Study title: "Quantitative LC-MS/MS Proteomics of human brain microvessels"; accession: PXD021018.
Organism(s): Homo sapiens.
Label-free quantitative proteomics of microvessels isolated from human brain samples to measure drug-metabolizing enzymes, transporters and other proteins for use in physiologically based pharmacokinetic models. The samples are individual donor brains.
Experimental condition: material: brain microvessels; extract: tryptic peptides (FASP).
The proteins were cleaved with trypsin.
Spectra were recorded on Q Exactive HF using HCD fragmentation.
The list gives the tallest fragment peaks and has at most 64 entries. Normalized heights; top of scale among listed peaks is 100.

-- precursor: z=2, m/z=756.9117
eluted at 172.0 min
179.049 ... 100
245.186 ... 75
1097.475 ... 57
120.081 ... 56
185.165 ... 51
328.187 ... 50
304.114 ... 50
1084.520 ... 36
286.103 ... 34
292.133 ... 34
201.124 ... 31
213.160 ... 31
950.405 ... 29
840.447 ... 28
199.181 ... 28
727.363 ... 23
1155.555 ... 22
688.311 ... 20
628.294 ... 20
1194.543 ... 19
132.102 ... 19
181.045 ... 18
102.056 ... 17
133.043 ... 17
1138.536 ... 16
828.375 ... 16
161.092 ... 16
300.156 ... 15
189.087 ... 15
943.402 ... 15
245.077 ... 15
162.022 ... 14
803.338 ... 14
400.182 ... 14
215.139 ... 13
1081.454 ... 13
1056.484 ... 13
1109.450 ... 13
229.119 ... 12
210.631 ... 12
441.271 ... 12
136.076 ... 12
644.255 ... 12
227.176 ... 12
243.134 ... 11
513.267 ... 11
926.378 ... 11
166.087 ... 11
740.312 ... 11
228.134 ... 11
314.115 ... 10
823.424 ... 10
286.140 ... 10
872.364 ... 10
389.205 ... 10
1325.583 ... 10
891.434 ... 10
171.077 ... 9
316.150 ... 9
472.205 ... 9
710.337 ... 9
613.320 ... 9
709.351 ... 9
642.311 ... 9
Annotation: imm(E) = 102.056, y1 = 132.102, a2 = 185.165, b2 = 213.160, y2-H2O = 227.176, y2 = 245.186, int DLG = 286.140, int DAL = 300.156, b3 = 328.187, int LGDN = 400.182, b4 = 441.271, int DNLE = 472.205, b6 = 613.320, b7-H2O = 709.351, b7-NH3 = 710.337, b7 = 727.363, b8-NH3 = 823.424, b8 = 840.447, b10 = 1084.520, b11-NH3 = 1138.536, b11 = 1155.555
Match: IVDLGDNLEDALIL
Assignment confidence: 99%
Alternative assignments: none
Chemical formula: C67H113N15O24
Error: +0.4 ppm
Bond coverage: 10 of 13
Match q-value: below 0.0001
Source protein: Spectrin alpha chain, erythrocytic 1 (SPTA1, P02549)
Residues: 2216-2229
Organism: Homo sapiens
Cleavage: one end was not made by the enzyme
Order not fixed by the main ion series: I1-V2, G5-D6, E9-D10